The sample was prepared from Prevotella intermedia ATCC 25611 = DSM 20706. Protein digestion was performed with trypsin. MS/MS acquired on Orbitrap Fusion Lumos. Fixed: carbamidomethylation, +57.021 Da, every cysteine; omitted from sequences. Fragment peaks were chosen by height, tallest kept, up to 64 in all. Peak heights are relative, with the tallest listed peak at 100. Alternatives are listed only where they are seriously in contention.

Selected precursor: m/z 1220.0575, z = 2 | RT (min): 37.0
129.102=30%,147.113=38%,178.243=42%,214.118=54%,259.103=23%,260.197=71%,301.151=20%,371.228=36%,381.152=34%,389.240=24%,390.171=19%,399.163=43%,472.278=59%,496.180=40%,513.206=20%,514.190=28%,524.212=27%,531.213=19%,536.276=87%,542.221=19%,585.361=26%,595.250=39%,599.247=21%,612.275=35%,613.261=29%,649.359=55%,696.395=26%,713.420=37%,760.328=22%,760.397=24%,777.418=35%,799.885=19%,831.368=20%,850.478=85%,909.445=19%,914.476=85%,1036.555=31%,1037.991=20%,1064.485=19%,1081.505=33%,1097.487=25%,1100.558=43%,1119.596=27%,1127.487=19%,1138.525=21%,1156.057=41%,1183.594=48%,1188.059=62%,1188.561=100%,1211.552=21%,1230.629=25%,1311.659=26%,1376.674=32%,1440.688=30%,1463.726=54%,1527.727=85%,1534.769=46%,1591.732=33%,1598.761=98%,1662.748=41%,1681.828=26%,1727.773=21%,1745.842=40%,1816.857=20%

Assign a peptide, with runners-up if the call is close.
VNSGGGSAFASEQM[Oxidation]WHQIM[Oxidation]ELK - very strong, 99%

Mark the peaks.
1188.561,p-CH4SO^2 isotope
1598.761,y13-CH4SO
536.276,y4
850.478,y7-CH4SO
914.476,y7
1527.727,y12-CH4SO
260.197,y2
1188.059,p-CH4SO^2
472.278,y4-CH4SO
649.359,y5
214.118,b2
1183.594,y9-CH4SO
1100.558,y8
1662.748,y13
1745.842,y14-CH4SO
147.113,y1
713.420,y6-CH4SO
371.228,y3-H2O
612.275,b8-H2O
777.418,y6
1591.732,y12
1036.555,y8-CH4SO
1440.688,y11-CH4SO
129.102,y1-H2O
613.261,b8-NH3
1311.659,y10-CH4SO
585.361,y5-CH4SO
389.240,y3
760.397,y6-NH3
259.103,int. NSG
760.328,b9-NH3
1211.552,p-NH3^2
831.368,b10-NH3
301.151,b3
390.171,int. IM[Oxidation]E
542.221,b7-NH3